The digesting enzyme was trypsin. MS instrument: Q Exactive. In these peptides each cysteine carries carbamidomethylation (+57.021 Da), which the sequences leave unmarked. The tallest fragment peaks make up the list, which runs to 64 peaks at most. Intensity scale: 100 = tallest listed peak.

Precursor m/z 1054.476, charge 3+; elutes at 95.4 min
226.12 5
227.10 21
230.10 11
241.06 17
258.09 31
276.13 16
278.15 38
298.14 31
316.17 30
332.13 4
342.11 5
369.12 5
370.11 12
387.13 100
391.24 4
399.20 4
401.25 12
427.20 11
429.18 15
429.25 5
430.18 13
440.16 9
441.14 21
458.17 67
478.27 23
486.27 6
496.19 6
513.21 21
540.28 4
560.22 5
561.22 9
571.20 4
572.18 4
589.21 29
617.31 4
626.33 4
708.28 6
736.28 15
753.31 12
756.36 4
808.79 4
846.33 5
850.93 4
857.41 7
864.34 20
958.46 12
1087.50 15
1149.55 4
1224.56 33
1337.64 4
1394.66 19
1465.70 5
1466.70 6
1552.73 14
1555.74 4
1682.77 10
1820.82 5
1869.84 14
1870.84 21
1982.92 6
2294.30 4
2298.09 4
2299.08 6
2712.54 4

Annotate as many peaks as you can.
{"278.15": "y(2)", "391.24": "y(3)", "478.27": "y(4)", "756.36": "y(6)", "857.41": "y(7)", "958.46": "y(8)", "1087.50": "y(9)", "1224.56": "y(10)", "1337.64": "y(11)", "1394.66": "y(12)", "1465.70": "y(13)", "1552.73": "y(14)", "1869.84": "y(17)", "1982.92": "y(18)", "2298.09": "y(21)", "1149.55": "y(21)^2+", "258.09": "b(2)", "387.13": "b(3)", "458.17": "b(4)", "589.21": "b(5)", "736.28": "b(6)", "864.34": "b(7)", "369.12": "b(3)-H2O", "440.16": "b(4)-H2O", "571.20": "b(5)-H2O", "846.33": "b(7)-H2O", "230.10": "a(2)", "430.18": "a(4)", "561.22": "a(5)", "708.28": "a(6)", "226.12": "int. QP", "227.10": "int. PE", "276.13": "int. FQ", "298.14": "int. PEA", "316.17": "int. PAF", "332.13": "int. EAM", "429.18": "int. PEAM", "429.25": "int. PAFL", "486.27": "int. PAFLG", "617.31": "int. PAFLGM", "1466.70": "y(13) isotope", "1870.84": "y(17) isotope", "2299.08": "y(21) isotope"}

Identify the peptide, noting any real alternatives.
CPEAMFQPAFLGMESAGIHETTYN[Deamidated]SIMK
Certainty: 0.98